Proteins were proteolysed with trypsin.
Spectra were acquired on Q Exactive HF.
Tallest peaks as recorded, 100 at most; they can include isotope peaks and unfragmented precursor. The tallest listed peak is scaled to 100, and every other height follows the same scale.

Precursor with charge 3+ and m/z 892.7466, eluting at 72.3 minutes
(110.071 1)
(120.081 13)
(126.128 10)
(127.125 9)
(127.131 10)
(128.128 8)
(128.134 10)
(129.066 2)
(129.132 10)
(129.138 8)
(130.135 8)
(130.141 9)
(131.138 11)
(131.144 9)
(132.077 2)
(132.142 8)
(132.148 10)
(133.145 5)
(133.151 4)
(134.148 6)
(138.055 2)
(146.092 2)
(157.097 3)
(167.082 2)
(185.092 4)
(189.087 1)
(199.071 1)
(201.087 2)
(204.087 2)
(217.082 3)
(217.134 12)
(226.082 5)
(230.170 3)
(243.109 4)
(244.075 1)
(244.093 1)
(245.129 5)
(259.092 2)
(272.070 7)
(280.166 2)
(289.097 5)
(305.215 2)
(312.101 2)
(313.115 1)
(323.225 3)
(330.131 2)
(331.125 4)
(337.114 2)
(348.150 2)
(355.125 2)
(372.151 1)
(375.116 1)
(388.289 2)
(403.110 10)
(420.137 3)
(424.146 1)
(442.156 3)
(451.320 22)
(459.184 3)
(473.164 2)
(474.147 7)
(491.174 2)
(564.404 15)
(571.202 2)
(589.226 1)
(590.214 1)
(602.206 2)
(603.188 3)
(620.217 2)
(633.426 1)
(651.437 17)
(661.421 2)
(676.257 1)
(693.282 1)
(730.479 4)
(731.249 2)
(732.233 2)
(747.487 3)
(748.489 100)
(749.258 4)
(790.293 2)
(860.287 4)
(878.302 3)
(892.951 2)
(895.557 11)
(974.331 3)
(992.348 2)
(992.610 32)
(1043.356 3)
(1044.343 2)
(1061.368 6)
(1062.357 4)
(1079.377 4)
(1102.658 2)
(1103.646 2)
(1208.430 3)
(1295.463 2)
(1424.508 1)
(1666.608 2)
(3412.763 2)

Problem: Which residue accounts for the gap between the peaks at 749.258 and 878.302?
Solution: The gap is 129.044, which matches glutamate (E), residue mass 129.043.

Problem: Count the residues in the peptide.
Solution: 20 residues.

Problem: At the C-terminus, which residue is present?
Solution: K = lysine.

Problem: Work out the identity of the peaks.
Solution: {"451.320": "y1+", "564.404": "y2+", "651.437": "y3+", "748.489": "y4+", "895.557": "y5+", "992.610": "y6+", "289.097": "b2+", "420.137": "b3+", "491.174": "b4+", "620.217": "b5+", "749.258": "b6+", "878.302": "b7+", "992.348": "b8+", "1079.377": "b9+", "633.426": "y3-H2O+", "730.479": "y4-H2O+", "1102.658": "y7-H2O+", "1103.646": "y7-NH3+", "272.070": "b2-NH3+", "403.110": "b3-NH3+", "473.164": "b4-H2O+", "474.147": "b4-NH3+", "602.206": "b5-H2O+", "603.188": "b5-NH3+", "731.249": "b6-H2O+", "732.233": "b6-NH3+", "860.287": "b7-H2O+", "974.331": "b8-H2O+", "1061.368": "b9-H2O+", "1062.357": "b9-NH3+", "1208.430": "b10-H2O+", "1295.463": "b11-H2O+", "1424.508": "b12-H2O+", "1666.608": "b14-H2O+", "157.097": "internal-PS-CO", "167.082": "internal-PS-H2O", "185.092": "internal-PS", "189.087": "internal-SE-CO", "199.071": "internal-SE-H2O", "201.087": "internal-AE", "217.082": "internal-SE", "217.134": "internal-PF-CO", "226.082": "internal-EN-H2O", "243.109": "internal-NQ", "244.093": "internal-EN", "245.129": "internal-PF", "259.092": "internal-EE", "313.115": "internal-ENS-H2O", "330.131": "internal-AEE", "331.125": "internal-ENS", "372.151": "internal-ENQ", "459.184": "internal-SENQ", "120.081": "immonium F", "305.215": "intact tag", "126.128": "reporter ion", "127.125": "reporter ion", "127.131": "reporter ion", "128.128": "reporter ion", "128.134": "reporter ion", "129.132": "reporter ion", "129.138": "reporter ion", "130.135": "reporter ion", "130.141": "reporter ion", "131.138": "reporter ion", "131.144": "reporter ion", "132.142": "reporter ion", "132.148": "reporter ion", "133.145": "reporter ion", "133.151": "reporter ion", "134.148": "reporter ion"}

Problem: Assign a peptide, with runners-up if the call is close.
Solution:
#1 QC(+57.02)MAEEENSFSENQPFPSLK(+304.21) [0.99]

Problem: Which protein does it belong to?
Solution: Glycerophosphocholine phosphodiesterase GPCPD1 (Gpcpd1, Q80VJ4), residues 423 to 442 (shared; other genes: 1).